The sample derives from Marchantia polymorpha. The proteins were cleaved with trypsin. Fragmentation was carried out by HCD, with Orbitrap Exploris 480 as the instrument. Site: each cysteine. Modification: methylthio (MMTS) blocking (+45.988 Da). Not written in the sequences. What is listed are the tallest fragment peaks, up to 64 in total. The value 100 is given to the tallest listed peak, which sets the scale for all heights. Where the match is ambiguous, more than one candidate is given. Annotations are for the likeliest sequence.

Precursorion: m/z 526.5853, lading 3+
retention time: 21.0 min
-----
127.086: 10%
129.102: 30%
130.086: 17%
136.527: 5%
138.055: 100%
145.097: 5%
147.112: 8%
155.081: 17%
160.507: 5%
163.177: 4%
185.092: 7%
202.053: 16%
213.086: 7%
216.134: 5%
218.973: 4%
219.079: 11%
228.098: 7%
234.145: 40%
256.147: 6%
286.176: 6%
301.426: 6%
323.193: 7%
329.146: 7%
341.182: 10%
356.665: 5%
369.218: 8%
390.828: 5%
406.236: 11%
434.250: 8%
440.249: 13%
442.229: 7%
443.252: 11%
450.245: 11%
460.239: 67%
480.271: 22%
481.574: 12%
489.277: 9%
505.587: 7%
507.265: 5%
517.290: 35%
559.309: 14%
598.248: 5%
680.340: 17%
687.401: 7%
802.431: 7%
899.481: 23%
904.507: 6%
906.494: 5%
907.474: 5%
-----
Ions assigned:
ion	m/z
y1+ +K	147.11
y2+ +S	234.15
y4+ +PE	460.24
y5+ +V	559.31
y6+ +K	687.40
y7+ +D	802.43
y8+ +P	899.48
y8++	450.25
y9++ +N	507.27
y13++	680.34
b2+ +AM[+15.9949]	219.08
y1-H2O+	129.10
y1-NH3+	130.09
y2-H2O+	216.13
y4-H2O+	442.23
b2-CH4SO+	155.08
int(PDK)	341.18
int(PDKV)	440.25
Putative peptide: AM[+15.9949]GSTTNPDKVPESK, probability 99%
Modified residues: oxidation on M2; Molecular formula: C64H108N18O26S; Precursor error: -3.9 ppm; Protein's organism: Marchantia polymorpha